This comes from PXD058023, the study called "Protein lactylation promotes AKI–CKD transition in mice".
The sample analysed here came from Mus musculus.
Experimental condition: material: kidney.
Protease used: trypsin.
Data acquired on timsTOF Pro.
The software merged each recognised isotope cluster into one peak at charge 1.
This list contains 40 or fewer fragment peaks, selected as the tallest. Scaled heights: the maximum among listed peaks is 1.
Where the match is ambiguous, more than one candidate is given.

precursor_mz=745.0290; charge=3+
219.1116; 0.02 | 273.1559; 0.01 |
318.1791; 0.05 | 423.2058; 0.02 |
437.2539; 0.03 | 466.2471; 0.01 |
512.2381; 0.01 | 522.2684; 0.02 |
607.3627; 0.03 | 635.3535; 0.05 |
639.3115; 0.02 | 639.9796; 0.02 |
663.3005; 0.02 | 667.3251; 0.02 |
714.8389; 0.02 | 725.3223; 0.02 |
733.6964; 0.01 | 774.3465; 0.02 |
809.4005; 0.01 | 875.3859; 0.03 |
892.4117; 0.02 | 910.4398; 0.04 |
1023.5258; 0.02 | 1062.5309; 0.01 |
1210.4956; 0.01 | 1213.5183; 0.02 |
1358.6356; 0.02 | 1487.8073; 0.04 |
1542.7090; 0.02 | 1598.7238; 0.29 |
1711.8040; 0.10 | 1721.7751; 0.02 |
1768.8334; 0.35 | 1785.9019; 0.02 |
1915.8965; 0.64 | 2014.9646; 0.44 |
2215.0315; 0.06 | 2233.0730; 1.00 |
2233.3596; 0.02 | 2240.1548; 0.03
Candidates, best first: {"FAVFGLGNK[hydroxyisobutyryl]TYEHFNAM[Oxidation]GK": "35%"}
Neutral mass: 2232.065 Da
Interpreted peaks: 219.1116 (b2); 318.1791 (b3); 522.2684 (b5); 607.3627 (a6); 635.3535 (b6); 1213.5183 (y10); 1598.7238 (y13); 1711.8040 (y14); 1768.8334 (y15); 1915.8965 (y16); 2014.9646 (y17); 2233.0730 (prec)